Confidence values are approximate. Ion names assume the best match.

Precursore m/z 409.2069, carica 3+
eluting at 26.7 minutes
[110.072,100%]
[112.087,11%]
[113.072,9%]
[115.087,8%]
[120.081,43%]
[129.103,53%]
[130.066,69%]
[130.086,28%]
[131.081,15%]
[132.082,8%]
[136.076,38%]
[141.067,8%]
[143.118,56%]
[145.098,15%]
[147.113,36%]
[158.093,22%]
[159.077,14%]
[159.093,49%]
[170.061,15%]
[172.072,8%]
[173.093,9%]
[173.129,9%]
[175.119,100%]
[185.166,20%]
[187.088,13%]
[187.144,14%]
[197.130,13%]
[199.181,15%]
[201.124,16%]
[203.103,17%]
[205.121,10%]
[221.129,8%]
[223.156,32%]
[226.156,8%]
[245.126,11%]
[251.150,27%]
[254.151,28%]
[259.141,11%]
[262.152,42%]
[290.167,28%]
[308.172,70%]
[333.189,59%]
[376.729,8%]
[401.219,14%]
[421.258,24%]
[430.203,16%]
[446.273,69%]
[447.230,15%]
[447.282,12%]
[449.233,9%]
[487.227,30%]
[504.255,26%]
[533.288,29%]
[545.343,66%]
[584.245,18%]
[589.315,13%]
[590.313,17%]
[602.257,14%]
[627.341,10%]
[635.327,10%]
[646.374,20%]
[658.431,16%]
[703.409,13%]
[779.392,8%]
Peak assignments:
110.07	imm(H)
112.09	imm(R-NH3)
131.08	int AS-CO
141.07	int AS-H2O
143.12	a2
158.09	y1-NH3
159.08	int AS
159.09	imm(W)
172.07	int GN
175.12	y1
223.16	int IH-CO
245.13	y2-NH3
251.15	int IH
262.15	y2
308.17	b3
333.19	y3
421.26	b4
430.20	y4-NH3
447.23	y4
487.23	y5-NH3
504.26	y5
602.26	y6-NH3
779.39	b7
First choice: GIHIWDGNASR (99%)
Modifications: none
Monoisotopic mass: 1224.6000 Da
Matched intensity: 47%
Backbone bonds with an ion: 7 of 10
Observed mass: 1224.599 Da

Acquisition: Peptides were produced with trypsin as the protease. Fragmentation by HCD.